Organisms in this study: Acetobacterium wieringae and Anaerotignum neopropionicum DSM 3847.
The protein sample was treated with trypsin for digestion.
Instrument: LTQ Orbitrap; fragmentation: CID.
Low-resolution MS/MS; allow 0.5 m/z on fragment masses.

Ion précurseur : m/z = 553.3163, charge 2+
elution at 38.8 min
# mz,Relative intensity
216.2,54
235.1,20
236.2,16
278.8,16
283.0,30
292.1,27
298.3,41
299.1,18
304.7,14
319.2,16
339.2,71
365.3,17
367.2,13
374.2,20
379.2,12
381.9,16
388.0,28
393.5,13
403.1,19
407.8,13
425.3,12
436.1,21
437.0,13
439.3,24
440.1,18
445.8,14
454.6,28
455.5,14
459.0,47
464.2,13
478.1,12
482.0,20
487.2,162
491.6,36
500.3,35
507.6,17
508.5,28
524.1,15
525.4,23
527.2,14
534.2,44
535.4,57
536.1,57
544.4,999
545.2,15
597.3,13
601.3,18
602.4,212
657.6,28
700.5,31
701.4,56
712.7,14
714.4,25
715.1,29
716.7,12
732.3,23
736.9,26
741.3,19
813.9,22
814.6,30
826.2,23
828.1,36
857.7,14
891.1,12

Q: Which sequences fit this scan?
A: QYLVDLLNK
Reliability: confident

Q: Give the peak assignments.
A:
ion	m/z
b2	292.1
y3	374.2
y4 or b4-17	487.2
precursor-18(2+)	544.4
y5	602.4
y6	701.4
b6-18	714.4
y7	814.6

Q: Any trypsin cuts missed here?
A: No missed cleavages.

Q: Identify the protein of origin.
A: Citrate synthase (FXB42_05570, A0A5D0WTP2, Acetobacterium wieringae), residues 310 to 318; number of other genes with the same peptide: 1.

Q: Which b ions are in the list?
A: b2.